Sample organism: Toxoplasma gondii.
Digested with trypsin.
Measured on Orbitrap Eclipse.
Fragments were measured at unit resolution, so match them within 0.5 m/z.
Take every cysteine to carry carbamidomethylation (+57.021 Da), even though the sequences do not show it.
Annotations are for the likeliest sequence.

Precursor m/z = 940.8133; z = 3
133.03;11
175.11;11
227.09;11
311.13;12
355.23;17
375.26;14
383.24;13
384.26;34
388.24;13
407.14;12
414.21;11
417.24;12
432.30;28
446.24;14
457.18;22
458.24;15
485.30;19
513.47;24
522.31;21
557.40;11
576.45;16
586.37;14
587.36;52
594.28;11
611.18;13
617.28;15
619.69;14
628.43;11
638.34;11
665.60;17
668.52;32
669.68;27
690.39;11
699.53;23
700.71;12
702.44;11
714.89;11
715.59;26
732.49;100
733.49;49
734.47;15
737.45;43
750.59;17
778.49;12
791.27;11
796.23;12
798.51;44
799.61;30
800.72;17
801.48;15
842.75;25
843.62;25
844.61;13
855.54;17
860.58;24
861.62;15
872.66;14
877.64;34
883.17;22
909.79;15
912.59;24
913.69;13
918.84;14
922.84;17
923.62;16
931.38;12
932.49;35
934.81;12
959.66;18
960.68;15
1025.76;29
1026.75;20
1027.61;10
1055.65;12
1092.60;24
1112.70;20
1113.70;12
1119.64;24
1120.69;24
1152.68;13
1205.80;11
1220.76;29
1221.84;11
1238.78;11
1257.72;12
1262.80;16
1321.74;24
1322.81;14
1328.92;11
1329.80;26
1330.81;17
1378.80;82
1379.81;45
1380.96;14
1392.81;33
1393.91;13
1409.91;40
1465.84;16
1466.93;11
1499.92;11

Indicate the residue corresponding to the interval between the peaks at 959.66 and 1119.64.
Gap: 159.98 | Match: cysteine (C) with carbamidomethylation | Residue mass: 160.03

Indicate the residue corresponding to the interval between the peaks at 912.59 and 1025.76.
The observed gap, 113.17, agrees with the residue mass of leucine or isoleucine (L/I), 113.08.

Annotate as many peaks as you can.
- 522.31: y4
- 732.49: y6 +PI
- 860.58: y7 +Q
- 959.66: y8 +V
- 1119.64: y9 +C
- 1220.76: y10 +T
- 1321.74: y11 +T
- 1392.81: y12 +A
- 384.26: b3 +RVQ
- 628.43: b5 +PF
- 699.53: b6 +A
- 798.51: b7 +V
- 912.59: b9 +GG
- 1025.76: b10 +L
- 513.47: b10(2+)
- 1112.70: b11 +S
- 1329.80: b13 +GC
- 665.60: b13(2+)
- 714.89: b14(2+) +V
- 1499.92: b15 +A
- 750.59: b15(2+)
- 737.45: y13-18(2+)
- 1152.68: b12-17
- 1328.92: b25-18(2+)
- 700.71: b6 13C
- 733.49: y6 13C
- 799.61: b7 13C
- 861.62: y7 13C
- 913.69: b9 13C
- 1026.75: b10 13C
- 1113.70: b11 13C
- 1221.84: y10 13C
- 1322.81: y11 13C
- 1330.81: b13 13C
- 1393.91: y12 13C

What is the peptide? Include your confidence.
1. RVQPFAVGGLSGCVATTCVQPIDM[+15.9949]IK - 0.99